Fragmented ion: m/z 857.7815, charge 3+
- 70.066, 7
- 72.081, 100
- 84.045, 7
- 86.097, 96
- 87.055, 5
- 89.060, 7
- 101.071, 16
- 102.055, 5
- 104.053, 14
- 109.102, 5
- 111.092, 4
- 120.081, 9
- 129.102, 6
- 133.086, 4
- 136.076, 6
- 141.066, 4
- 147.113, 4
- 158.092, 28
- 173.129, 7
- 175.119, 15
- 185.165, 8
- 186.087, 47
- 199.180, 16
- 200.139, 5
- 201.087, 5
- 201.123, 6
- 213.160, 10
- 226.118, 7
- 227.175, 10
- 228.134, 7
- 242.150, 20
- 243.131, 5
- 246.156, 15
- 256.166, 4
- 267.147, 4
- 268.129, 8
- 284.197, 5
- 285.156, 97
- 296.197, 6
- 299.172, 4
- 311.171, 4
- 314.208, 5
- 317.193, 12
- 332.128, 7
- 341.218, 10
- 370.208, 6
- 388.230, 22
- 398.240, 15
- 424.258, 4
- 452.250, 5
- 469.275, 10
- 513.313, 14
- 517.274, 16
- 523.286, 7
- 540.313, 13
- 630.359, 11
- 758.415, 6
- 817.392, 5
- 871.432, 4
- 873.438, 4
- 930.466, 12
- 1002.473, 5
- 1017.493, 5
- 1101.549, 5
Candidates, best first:
* NAVLAAMAEMVLQVLSGDQLEAAAR [99%]
Mods: none; Molecular formula: C109H187N31O36S2; Calculated mass: 2570.3196 Da; Precursor error: +1.2 ppm; Bond coverage: 18 of 24; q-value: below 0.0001; Protein: Condensin complex subunit 1 (NCAPD2, Q15021); Organism: Homo sapiens; Stretches of unproven order: N1-A2, M7-E9, L12-L15
Fragment matches: y1 at 175.12, y2 at 246.16, y3 at 317.19, y4 at 388.23, y5 at 517.27, y6 at 630.36, y7 at 758.42, y8 at 873.44, y9 at 930.47, y10 at 1017.49, b2 at 186.09, b3 at 285.16, b4 at 398.24, b5 at 469.28, b6 at 540.31, b9 at 871.43, b10 at 1002.47, b11 at 1101.55, b3-H2O at 267.15, b3-NH3 at 268.13, b5-NH3 at 452.25, b6-NH3 at 523.29, a1 at 87.06, a2 at 158.09, int. LS-CO at 173.13, int. VL-CO at 185.17, int. QV-CO at 200.14, int. AE at 201.09, int. LS at 201.12, int. VL at 213.16, int. QV at 228.13, int. LQ at 242.15, int. LE at 243.13, int. LAA at 256.17, int. AVL at 284.20, int. MAE at 332.13, int. VLQ at 341.22, V immonium at 72.08, E-H2O immonium at 84.05, L/I immonium at 86.10, Q immonium at 101.07, E immonium at 102.06, M immonium at 104.05

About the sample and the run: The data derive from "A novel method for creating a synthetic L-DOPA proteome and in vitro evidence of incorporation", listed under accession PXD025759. The sample was taken from Homo sapiens. Peptides were generated by digestion with trypsin. Acquisition was done on Q Exactive.